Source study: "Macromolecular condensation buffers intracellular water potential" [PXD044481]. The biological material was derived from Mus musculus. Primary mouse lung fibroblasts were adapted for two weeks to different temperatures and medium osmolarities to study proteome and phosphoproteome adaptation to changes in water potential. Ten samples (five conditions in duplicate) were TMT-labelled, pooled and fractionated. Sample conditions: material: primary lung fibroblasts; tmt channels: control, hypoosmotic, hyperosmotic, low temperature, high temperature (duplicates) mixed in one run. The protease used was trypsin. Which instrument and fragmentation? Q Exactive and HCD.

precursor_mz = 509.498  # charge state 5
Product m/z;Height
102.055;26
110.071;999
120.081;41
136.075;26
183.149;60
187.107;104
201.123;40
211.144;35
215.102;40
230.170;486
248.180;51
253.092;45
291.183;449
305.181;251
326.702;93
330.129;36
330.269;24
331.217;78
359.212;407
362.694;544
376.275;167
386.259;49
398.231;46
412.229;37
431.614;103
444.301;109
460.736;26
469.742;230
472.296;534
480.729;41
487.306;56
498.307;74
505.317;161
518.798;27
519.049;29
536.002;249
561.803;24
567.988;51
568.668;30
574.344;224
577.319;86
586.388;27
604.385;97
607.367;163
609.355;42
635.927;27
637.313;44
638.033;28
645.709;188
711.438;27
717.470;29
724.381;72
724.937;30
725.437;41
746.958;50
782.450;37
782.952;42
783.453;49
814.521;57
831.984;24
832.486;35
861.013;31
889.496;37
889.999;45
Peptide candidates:
1. (tmt)-ELHDVDLAEVK(tmt)PLVEK(tmt) with a sodium ion in place of a proton (+21.982 Da); the site is not settled: probable, 90%
Observed mass: 2542.454 Da
Annotated peaks: 102.06 immonium E, 110.07 immonium H, 183.15 internal-PL-CO, 187.11 internal-DV-CO, 211.14 internal-PL, 215.10 internal-DV, 230.17 cleaved tag, 253.09 internal-HD, 305.18 b3^2+, 330.13 internal-DVD, 331.22 a1, 359.21 b1, 362.69 b4^2+, 376.28 y1, 412.23 b5^2+, 444.30 a2, 460.74 b6-H2O^2+, 469.74 b6^2+, 472.30 b2, 487.31 y2-H2O, 498.31 y9^3+, 505.32 y2, 536.00 y10^3+, 561.80 b8^2+, 574.34 y11^3+, 577.32 b11^3+, 586.39 y6^2+, 604.39 y3, 607.37 y12^3+, 609.36 b3, 635.93 y7^2+, 637.31 b9^2+, 645.71 y13^3+, 711.44 y8^2+, 717.47 y4, 724.38 b4, 746.96 y9^2+, 814.52 y5, 861.01 y11^2+